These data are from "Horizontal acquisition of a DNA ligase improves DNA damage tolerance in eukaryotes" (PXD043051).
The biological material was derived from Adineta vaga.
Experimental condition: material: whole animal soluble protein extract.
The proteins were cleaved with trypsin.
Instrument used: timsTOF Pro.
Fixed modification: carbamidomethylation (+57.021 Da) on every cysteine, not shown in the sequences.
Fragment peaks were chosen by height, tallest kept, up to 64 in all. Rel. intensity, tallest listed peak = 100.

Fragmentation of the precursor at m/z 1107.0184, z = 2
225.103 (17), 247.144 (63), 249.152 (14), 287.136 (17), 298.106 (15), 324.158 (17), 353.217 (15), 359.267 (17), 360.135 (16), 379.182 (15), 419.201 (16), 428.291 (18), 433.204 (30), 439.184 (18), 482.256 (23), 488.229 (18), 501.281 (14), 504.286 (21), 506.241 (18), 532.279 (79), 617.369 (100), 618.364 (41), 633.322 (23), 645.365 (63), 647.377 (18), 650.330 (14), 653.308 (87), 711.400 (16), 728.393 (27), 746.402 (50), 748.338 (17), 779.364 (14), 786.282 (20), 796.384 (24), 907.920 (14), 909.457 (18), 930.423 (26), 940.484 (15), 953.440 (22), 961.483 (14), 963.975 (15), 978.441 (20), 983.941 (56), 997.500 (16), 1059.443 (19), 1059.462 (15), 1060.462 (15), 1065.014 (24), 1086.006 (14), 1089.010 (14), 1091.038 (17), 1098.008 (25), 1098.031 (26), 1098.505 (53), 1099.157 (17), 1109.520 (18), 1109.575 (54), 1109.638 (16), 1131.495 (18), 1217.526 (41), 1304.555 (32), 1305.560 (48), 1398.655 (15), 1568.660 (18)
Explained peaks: 506.241 y4, 653.308 y5, 930.423 y7, 1059.462 y8, 1217.526 y10, 1304.555 y11, 1568.660 y13, 983.941 y17^2+, 247.144 b2, 532.279 b5, 645.365 b6, 746.402 b7, 909.457 b8, 488.229 y4-H2O, 728.393 b7-H2O, 617.369 a6, 1098.008 precursor-H2O^2+, 1098.505 precursor-NH3^2+, 360.135 internal QCA, 439.184 internal TYSS, 1060.462 y8 iso1, 1305.560 y11 iso1
Peptide call: FVIDGITYSSAENYFQCAK, 0.99
Modified residues: only the fixed ones; Backbone bonds with an ion: 10 of 18; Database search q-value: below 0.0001; Precursor neutral mass: 2212.022 Da; Order not shown by the fragments: F1-V2, I3-G5, S10-A11, N13-Y14, Q16-K19